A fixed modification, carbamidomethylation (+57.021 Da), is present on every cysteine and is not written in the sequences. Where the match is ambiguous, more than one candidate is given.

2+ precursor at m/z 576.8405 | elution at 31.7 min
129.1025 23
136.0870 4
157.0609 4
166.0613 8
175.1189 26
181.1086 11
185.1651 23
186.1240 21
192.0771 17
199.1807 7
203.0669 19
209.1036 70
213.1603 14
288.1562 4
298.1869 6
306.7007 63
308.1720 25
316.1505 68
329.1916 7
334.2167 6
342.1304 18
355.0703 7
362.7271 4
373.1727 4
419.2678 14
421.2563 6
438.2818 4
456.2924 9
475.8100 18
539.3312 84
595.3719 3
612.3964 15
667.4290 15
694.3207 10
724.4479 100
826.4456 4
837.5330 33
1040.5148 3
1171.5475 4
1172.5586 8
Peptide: SDLLGKPLGPR
Estimated probability: 99%
Molecular formula: C51H89N15O15; Mass error: +0.2 ppm; From protein: Ribonucleoprotein PTB-binding 1 (RAVER1, Q8IY67); Protein's organism: Homo sapiens; Measured neutral mass: 1151.666 Da
Fragment assignments:
y(1): 175.1189
internal GK: 186.1240
b(2): 203.0669
a(3): 288.1562
b(3): 316.1505
y(3): 329.1916
y(6) 2+: 334.2167
y(7) 2+: 362.7271
y(8) 2+: 419.2678
y(9) 2+: 475.8100
y(5): 539.3312
y(6): 667.4290
y(7): 724.4479
y(8): 837.5330

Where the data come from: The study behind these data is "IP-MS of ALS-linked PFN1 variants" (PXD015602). Species sampled: Homo sapiens. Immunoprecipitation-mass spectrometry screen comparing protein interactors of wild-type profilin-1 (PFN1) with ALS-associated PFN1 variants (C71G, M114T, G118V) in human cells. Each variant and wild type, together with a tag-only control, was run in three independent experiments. Protease for the digest: trypsin. Which instrument and fragmentation? Q Exactive and HCD.